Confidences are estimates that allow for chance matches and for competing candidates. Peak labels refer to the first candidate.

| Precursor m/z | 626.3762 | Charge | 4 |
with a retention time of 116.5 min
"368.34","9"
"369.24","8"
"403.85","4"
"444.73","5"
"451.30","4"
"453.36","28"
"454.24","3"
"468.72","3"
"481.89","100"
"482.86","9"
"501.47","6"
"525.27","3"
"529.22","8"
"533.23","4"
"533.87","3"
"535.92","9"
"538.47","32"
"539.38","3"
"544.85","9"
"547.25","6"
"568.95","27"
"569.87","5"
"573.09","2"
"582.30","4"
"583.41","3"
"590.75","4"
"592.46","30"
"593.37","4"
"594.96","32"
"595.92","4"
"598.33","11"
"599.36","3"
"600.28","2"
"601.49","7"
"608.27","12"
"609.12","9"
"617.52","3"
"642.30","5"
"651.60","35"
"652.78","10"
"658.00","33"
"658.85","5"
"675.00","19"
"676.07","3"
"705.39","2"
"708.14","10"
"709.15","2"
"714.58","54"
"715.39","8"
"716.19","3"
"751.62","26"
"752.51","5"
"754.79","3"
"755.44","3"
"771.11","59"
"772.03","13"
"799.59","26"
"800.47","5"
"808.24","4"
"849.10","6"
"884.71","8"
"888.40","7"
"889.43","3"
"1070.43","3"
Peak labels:
m/z 481.89: y6++
m/z 771.11: b11++
m/z 714.58: b10++
m/z 651.60: y9++
m/z 658.00: b9++
m/z 594.96: y8++
m/z 538.47: y7++
m/z 592.46: b8-H2O++
m/z 453.36: y5++
m/z 751.62: y11++
m/z 598.33: y2
m/z 708.14: y10++
m/z 368.34: y3++
m/z 544.85: b7++
m/z 884.71: b14++
m/z 888.40: b5
m/z 547.25: b2
m/z 808.24: y12++
m/z 451.30: y1
m/z 889.43: b5 isotope
m/z 599.36: y2 isotope
Best candidate: (tmtpro)-EIPDEISILLLGVAHFK(tmtpro)
Reliability: confident, 99%
Mods: a TMTpro tag on the N-terminus and a TMTpro tag on K17
Elemental formula: C105[13C]14H194N22[15N]4O31
Precursor mass error: +0.1 ppm
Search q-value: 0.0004
Protein match: Pigment epithelium-derived factor (SERPINF1, P36955)
Residues: 198-214
Organism: Homo sapiens
Observed mass: 2501.476 Da

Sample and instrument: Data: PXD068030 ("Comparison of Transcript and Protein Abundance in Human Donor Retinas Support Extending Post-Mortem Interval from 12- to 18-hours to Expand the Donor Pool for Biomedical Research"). This sample is of Homo sapiens origin. The sample: material: retina (macular punch inferior to fovea); mixed in multiplex: post-mortem interval 12 h and 18 h, 7 donors; fraction: high pH fraction 34% acetonitrile. Protein digestion was performed with trypsin. Note that the data were acquired on Orbitrap Eclipse with CID fragmentation. Expect fragment mass errors of up to 0.5 m/z.